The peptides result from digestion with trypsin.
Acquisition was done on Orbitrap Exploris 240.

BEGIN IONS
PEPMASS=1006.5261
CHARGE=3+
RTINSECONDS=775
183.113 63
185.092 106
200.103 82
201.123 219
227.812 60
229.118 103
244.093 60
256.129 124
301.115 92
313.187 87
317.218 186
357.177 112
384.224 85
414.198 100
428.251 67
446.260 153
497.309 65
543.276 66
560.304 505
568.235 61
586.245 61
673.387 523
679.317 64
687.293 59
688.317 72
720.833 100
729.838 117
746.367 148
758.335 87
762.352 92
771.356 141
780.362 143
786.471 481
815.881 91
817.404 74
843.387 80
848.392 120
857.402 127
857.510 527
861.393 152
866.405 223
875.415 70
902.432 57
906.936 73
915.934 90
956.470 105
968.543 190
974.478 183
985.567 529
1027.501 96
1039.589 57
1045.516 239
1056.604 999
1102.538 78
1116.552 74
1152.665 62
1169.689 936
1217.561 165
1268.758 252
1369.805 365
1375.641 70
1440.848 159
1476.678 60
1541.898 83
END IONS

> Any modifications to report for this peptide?
Negative.

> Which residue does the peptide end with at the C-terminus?
K (lysine).

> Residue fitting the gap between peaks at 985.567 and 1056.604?
Measured gap 71.037 versus residue mass 71.037: a match to alanine (A).

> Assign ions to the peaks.
int(AQ) 200.103 | a2 201.123 | b2 229.118 | int(NE) 244.093 | int(NEG) 301.115 | int(LAQ) 313.187 | y3 317.218 | int(LNE) 357.177 | int(LAQA) 384.224 | int(NDIA) 414.198 | y4-H2O 428.251 | y4 446.260 | y5-NH3 543.276 | y5 560.304 | y6 673.387 | b14-H2O++ 679.317 | b14++ 688.317 | b15-H2O++ 729.838 | b7 746.367 | b16-H2O++ 780.362 | y7 786.471 | b17-H2O++ 815.881 | b8-H2O 843.387 | y8 857.510 | b8 861.393 | b18-H2O++ 866.405 | b18++ 875.415 | b19-H2O++ 915.934 | b9-H2O 956.470 | y9-NH3 968.543 | b9 974.478 | y9 985.567 | b10-H2O 1027.501 | b10 1045.516 | y10 1056.604 | b11 1102.538 | b23++ 1116.552 | y11-NH3 1152.665 | y11 1169.689 | b12 1217.561 | y12 1268.758 | y13 1369.805 | b14 1375.641 | y14 1440.848 | b15 1476.678 | y15 1541.898

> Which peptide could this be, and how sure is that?
  EVSSKTNDIAGDGTTTATVLAQAILNEGIK | 0.99